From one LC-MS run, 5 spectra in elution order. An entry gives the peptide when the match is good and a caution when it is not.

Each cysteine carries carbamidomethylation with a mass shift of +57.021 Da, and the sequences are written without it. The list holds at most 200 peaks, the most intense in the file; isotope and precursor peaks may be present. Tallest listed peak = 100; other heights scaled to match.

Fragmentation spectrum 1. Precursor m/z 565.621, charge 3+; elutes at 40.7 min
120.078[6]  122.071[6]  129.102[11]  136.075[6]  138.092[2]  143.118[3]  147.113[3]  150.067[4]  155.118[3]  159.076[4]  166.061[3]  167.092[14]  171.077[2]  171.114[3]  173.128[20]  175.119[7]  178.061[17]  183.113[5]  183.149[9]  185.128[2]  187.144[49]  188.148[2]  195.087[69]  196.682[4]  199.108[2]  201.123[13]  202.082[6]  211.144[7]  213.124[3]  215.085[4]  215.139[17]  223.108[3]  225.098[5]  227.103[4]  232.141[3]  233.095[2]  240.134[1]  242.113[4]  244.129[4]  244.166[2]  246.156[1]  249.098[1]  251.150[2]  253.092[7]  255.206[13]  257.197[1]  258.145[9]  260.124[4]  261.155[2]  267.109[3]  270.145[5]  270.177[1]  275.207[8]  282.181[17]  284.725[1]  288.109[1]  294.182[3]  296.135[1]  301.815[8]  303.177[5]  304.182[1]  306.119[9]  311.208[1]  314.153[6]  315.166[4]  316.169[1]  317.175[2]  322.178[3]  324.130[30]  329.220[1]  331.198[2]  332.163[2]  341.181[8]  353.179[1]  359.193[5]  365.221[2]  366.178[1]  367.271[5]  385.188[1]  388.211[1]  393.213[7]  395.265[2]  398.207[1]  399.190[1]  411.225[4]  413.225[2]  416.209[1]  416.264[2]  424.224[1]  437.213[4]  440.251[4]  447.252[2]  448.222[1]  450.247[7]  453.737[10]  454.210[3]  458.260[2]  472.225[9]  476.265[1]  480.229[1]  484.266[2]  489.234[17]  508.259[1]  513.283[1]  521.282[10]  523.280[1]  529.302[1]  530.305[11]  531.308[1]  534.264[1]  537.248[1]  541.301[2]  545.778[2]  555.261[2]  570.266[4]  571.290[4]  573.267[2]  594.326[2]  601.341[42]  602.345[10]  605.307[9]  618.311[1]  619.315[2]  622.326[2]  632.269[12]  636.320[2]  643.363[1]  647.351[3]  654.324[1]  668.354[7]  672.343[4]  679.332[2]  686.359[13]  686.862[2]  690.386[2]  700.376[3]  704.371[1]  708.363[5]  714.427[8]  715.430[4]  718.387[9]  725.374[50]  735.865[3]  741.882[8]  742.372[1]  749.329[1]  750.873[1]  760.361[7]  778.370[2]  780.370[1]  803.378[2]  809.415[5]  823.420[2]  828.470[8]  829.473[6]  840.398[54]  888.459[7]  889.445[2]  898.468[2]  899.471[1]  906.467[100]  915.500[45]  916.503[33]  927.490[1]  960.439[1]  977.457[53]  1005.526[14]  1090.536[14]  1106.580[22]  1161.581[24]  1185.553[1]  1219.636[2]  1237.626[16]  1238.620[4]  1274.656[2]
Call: unassigned
Precursor neutral mass: 1693.841 Da
A peptide near this m/z would explain some peaks: TLSNIANLAGR [z=2] - 175.119 (y1) | 215.139 (b2) | 232.141 (y2) | 303.177 (y3) | 416.264 (y4) | 529.302 (b5) | 530.305 (y5) | 601.341 (y6) | 714.427 (y7) | 828.470 (y8) | 915.500 (y9)

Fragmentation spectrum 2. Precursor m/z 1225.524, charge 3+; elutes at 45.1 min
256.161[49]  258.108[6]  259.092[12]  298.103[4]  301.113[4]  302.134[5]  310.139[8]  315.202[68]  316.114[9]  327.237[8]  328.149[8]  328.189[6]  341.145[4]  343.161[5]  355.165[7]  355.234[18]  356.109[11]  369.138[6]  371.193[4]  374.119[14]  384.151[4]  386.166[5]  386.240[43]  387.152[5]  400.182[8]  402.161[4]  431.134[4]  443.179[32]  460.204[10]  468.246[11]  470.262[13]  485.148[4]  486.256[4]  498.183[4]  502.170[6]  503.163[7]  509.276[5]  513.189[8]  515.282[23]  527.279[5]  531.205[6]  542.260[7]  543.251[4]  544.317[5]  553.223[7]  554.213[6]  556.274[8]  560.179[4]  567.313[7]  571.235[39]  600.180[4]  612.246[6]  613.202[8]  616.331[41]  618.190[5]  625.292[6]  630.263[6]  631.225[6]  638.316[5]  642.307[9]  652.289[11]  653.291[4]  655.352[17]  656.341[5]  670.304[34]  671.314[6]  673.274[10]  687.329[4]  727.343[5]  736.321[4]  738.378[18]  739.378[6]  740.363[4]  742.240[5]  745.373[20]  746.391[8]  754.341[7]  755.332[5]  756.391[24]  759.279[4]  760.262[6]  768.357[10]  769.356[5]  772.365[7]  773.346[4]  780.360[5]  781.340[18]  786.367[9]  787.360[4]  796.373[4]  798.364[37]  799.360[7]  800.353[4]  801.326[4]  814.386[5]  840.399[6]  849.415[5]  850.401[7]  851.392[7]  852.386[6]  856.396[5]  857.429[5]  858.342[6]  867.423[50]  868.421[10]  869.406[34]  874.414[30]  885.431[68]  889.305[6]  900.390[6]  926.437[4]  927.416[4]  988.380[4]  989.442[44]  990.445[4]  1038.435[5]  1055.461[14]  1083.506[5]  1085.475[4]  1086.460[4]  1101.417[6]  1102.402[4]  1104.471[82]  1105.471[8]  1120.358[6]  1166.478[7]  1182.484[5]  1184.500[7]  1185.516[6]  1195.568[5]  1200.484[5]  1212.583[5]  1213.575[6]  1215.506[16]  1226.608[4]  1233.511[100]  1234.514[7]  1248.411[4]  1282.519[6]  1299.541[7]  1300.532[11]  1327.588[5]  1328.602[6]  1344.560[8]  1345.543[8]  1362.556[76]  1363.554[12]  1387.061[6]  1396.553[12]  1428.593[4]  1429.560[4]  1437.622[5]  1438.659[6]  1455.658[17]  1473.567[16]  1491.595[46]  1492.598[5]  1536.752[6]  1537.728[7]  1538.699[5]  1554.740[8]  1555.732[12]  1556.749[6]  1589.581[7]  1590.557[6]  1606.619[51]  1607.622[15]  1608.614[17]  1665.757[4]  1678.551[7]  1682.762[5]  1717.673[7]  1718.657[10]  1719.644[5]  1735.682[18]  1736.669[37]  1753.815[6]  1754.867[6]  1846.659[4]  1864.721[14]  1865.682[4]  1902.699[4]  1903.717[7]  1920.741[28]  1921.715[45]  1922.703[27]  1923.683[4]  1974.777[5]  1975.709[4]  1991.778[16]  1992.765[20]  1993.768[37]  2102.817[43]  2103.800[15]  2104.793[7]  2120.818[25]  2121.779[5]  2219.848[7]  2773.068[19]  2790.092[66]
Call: unknown
Precursor neutral mass: 3673.550 Da
A peptide near this m/z would explain some peaks: AAIVNGQTEPTEDQVQAGEEDEEEDDEETEAAPK [z=3] - 315.202 (y3) | 355.234 (b4) | 386.240 (y4) | 515.282 (y5) | 616.331 (y6) | 745.373 (y7) | 874.414 (y8) | 989.442 (y9) | 1104.471 (y10) | 1233.511 (y11) | 1362.556 (y12) | 1491.595 (y13) | 1606.619 (y14) | 1992.765 (y18) | 2120.818 (y19)

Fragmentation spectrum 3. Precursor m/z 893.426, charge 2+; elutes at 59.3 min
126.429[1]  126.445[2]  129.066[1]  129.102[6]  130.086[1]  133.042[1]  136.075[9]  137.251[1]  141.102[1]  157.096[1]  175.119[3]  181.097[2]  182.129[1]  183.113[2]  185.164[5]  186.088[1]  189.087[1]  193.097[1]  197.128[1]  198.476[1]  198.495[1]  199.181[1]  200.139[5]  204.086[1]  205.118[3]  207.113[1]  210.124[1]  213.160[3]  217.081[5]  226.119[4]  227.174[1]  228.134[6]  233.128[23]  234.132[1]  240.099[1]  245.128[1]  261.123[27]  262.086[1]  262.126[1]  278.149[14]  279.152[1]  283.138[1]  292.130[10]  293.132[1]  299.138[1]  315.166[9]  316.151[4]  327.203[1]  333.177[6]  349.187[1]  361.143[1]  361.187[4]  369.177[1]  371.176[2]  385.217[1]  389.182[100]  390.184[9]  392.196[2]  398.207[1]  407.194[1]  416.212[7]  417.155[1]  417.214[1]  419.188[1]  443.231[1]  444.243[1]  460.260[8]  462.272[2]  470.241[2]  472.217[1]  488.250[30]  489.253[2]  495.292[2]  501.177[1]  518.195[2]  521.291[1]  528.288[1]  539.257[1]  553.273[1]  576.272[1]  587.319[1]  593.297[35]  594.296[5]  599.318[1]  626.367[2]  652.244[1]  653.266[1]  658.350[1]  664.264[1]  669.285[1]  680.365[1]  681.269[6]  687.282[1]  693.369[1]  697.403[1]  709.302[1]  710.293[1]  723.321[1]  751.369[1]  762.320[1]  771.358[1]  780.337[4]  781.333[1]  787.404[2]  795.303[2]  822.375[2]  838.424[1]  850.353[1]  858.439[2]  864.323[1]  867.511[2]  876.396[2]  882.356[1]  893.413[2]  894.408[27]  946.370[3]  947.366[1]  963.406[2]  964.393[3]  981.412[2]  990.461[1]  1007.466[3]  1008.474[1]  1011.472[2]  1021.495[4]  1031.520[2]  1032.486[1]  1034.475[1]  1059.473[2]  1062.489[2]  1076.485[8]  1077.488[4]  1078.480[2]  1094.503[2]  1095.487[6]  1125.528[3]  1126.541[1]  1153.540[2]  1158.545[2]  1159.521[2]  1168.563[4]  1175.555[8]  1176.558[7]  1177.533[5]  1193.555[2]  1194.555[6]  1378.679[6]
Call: not identified
Precursor neutral mass: 1784.837 Da

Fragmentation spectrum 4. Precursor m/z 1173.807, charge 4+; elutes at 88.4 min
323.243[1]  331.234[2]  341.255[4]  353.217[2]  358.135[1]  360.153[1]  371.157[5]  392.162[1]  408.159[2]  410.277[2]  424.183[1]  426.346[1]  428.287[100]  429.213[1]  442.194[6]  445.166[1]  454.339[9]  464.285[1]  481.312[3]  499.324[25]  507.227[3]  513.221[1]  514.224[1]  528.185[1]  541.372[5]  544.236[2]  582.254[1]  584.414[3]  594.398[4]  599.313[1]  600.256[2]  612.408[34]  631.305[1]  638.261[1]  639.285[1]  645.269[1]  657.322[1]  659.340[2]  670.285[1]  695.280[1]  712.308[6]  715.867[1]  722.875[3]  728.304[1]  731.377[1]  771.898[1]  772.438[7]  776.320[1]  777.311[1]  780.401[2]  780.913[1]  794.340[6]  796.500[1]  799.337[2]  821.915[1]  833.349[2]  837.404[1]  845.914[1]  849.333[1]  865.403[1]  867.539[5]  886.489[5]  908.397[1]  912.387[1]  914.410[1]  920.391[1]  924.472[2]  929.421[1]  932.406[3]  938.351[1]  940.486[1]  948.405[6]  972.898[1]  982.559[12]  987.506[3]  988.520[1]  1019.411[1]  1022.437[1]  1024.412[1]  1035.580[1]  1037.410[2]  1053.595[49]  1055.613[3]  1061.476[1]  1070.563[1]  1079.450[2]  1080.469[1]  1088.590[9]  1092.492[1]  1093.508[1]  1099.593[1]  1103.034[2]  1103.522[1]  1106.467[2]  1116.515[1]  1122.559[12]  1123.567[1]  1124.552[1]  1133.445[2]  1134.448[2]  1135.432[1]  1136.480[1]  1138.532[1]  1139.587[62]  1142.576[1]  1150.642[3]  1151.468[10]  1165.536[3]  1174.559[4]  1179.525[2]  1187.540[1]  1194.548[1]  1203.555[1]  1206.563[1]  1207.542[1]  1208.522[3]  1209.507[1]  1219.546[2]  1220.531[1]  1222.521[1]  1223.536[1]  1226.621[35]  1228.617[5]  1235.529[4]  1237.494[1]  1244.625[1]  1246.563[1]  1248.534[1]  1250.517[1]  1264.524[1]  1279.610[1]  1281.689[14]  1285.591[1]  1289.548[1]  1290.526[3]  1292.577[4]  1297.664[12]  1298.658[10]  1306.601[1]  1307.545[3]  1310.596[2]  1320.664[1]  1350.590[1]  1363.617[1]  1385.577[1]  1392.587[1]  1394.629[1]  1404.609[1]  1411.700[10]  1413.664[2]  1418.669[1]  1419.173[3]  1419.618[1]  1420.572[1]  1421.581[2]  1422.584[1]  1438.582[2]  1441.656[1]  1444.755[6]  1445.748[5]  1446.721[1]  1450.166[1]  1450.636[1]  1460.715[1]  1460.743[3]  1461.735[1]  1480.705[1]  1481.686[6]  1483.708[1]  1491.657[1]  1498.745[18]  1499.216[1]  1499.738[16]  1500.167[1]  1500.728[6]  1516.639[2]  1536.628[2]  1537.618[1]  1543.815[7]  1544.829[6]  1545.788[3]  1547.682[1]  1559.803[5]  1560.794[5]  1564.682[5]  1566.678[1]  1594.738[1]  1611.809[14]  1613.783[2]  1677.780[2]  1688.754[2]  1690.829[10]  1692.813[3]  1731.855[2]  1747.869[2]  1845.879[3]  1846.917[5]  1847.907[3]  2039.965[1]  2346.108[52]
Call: unknown
Precursor neutral mass: 4691.199 Da

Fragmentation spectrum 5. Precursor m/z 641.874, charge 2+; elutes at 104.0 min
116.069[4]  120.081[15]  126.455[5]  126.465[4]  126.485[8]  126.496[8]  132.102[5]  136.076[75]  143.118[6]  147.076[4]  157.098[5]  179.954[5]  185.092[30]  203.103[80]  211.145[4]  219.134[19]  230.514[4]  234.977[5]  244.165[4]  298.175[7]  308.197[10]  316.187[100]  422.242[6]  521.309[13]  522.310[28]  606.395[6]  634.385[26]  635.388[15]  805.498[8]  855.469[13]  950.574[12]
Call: none found
Precursor neutral mass: 1281.733 Da

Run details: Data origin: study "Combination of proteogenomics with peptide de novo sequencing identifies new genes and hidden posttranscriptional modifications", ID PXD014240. Sampled organism(s): Sordaria macrospora. Conditions of this sample: strain: R19027 (wild type); genotype: wild type; genome: PRJNA391581; material: mycelium; time: 7 days; medium: BMM liquid medium; method: trypsin digestion, pH 8. Cleaved with trypsin.